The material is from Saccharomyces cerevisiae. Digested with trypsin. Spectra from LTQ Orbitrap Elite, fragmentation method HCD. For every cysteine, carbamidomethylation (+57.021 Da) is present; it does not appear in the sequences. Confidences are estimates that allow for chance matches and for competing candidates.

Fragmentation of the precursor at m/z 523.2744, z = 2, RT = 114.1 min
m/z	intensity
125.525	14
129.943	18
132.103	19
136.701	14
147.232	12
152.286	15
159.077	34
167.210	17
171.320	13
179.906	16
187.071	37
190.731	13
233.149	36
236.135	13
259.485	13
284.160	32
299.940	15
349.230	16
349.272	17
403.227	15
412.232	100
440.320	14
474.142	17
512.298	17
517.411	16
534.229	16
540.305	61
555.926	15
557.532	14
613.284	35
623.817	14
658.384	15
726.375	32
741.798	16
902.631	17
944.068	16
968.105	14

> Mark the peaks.
132.103: y1+ +L
233.149: y2+ +T
187.071: b2+ +DA
613.284: b5+ +PTK(+100.02)
726.375: b6+ +I
159.077: a2+
540.305: int PTK(+100.02)I

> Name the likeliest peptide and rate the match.
#1 DAPTK(+100.02)ISTL, probability 0.90

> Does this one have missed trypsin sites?
There are none.

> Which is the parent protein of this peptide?
Cytochrome b-c1 complex subunit 2, mitochondrial (QCR2, P07257), residues 23 to 31.

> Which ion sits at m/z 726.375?
What appears at m/z 726.375 is b6+, namely the first 6 residues (DAPTKI), charge 1+.

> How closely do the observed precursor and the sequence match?
Expected m/z 523.2742; deviation +0.3 ppm.